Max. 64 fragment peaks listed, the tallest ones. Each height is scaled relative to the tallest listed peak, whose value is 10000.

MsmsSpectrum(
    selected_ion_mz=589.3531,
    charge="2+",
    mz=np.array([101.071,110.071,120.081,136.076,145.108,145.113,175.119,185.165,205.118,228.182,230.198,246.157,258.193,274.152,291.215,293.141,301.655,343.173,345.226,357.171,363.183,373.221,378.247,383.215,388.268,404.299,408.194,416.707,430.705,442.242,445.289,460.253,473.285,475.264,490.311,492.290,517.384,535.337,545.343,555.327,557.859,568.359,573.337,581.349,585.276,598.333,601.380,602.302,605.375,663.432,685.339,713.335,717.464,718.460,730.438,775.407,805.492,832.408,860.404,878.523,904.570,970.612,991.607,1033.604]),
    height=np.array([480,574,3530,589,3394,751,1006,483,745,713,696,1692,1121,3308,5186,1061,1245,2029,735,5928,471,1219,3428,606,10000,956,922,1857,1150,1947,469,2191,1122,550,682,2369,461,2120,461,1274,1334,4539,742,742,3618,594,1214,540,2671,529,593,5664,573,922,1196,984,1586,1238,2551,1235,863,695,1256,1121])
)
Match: [iTRAQ4plex]-EVSILNSK[iTRAQ4plex]
Estimated confidence: 0.99
Modifications: an iTRAQ 4-plex tag on the N-terminus and an iTRAQ 4-plex tag on K8
Intensity explained: 32%
Source protein: Probable threonine protease PRSS50 (Prss50, Q8BLH5)
Organism: Mus musculus
Labelled peaks: 145.11 (tag ion); 246.16 (a1); 274.15 (b1); 291.22 (y1); 345.23 (a2); 373.22 (b2); 378.25 (y2); 442.24 (b3-18); 460.25 (b3); 475.26 (y3-17); 492.29 (y3); 545.34 (a4); 555.33 (b4-18); 573.34 (b4); 605.38 (y4); 718.46 (y5); 805.49 (y6)

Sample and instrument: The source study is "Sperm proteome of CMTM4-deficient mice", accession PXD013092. Biological source: Mus musculus. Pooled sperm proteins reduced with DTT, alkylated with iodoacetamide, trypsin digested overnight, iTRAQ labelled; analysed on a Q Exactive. Sample details: material: sperm; itraq mix: Cmtm4 knockout and wild type. The protease used was trypsin. Data acquired on Q Exactive.